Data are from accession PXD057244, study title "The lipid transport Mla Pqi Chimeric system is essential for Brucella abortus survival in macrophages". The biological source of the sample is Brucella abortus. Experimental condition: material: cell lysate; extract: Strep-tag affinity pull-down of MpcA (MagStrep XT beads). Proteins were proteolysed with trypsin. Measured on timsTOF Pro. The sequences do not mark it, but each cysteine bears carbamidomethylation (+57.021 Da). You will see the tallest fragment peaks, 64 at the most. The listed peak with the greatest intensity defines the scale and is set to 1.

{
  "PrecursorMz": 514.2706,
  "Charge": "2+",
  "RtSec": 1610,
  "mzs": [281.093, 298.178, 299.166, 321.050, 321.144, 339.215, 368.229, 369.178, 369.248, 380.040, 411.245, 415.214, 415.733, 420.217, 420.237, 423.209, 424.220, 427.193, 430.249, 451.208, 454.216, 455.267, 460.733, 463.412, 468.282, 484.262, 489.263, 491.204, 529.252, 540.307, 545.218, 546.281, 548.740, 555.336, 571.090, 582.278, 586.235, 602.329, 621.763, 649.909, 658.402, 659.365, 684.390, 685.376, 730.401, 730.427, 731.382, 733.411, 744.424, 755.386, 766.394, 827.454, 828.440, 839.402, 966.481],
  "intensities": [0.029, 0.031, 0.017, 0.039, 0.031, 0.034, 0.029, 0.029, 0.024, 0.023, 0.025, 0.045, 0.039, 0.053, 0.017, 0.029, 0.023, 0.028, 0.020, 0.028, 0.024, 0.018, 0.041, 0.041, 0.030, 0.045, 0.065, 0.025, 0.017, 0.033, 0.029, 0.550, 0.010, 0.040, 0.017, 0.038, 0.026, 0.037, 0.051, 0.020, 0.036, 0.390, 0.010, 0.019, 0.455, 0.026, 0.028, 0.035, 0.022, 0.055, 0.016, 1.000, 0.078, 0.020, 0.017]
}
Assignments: b4 at 369.178; y3-NH3 at 415.214; y4 at 489.263; y5-NH3 at 529.252; y5 at 546.281; y6 at 659.365; y7 at 730.401; y8 at 827.454
Shortlist:
1. AEPAIGGAWR | 0.99
Elemental formula: C46H70N14O13
Calculated mass: 1026.5247 Da
Error: +1.9 ppm
Share of listed intensity explained: 65%
Bonds covered: 5 of 9
From protein: Acyl-CoA dehydrogenase family protein (BruAb2_0626, Q577Z7)
Neutral mass: 1026.527 Da